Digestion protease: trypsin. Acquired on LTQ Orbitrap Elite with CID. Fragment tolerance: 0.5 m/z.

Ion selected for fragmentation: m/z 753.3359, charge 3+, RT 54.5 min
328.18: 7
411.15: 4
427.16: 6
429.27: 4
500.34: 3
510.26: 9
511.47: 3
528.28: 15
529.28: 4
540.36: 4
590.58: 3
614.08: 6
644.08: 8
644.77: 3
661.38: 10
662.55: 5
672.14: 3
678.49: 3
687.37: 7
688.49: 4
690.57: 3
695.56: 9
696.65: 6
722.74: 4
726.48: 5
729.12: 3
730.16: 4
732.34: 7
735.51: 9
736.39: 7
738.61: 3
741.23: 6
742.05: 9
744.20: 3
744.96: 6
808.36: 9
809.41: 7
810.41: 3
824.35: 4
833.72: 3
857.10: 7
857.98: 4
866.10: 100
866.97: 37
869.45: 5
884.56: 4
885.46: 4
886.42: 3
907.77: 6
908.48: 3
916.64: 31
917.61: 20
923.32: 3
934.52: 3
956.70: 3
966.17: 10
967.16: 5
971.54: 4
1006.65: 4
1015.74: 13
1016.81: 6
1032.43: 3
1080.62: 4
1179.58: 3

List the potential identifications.
VEVVTPEDYM[+15.9949]GDVM[+15.9949]GDLNSR
Reliability: secure

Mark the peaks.
328.18 (b3), 427.16 (b4), 510.26 (b5-H2O), 528.28 (b5), 529.28 (b5+i), 540.36 (y10(2+)), 661.38 (y6), 662.55 (y6+i), 695.56 (y12(2+)), 808.36 (y7), 866.10 (y15(2+)), 869.45 (b8), 916.64 (y16(2+)), 966.17 (y17(2+)), 1015.74 (y18(2+)), 1032.43 (b9), 1179.58 (b10)

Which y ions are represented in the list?
y6, y7, y10, y12, y15, y16, y17 and y18.

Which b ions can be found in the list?
b3, b4, b5, b8, b9 and b10.

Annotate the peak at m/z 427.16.
m/z: 427.16 | Ion: b4 | Description: the first 4 residues (VEVV), charge 1+